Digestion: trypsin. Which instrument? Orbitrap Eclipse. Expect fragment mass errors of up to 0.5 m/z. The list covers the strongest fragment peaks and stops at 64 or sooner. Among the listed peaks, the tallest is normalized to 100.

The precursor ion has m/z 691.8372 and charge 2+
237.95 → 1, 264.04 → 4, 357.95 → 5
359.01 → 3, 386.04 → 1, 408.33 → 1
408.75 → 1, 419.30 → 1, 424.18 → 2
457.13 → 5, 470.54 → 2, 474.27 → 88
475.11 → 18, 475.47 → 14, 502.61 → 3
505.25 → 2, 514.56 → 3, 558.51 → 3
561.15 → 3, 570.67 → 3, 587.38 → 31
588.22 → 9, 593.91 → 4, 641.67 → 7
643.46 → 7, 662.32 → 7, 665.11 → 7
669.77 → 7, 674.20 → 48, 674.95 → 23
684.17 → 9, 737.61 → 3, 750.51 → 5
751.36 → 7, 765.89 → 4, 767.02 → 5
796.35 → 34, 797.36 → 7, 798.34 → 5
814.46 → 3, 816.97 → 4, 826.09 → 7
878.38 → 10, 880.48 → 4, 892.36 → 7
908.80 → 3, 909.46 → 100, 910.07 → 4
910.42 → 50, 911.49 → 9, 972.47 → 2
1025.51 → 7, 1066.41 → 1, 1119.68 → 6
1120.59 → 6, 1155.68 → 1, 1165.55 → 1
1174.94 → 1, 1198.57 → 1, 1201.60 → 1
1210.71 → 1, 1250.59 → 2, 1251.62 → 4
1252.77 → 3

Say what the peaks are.
264.04 (y2), 474.27 (y4), 475.11 (y4 isotope), 505.25 (b4), 587.38 (y5), 588.22 (y5 isotope), 750.51 (y6), 796.35 (b6), 797.36 (b6 isotope), 878.38 (y7), 892.36 (b7-NH3), 909.46 (b7), 1025.51 (y8), 1119.68 (b9), 1120.59 (y9-H2O)

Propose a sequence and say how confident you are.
{"DEIFQYIPIMN": 0.99}

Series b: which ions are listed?
b4, b6, b7 and b9.

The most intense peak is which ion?
It is b7 at m/z 909.46: the first 7 residues (DEIFQYI), charge 1+.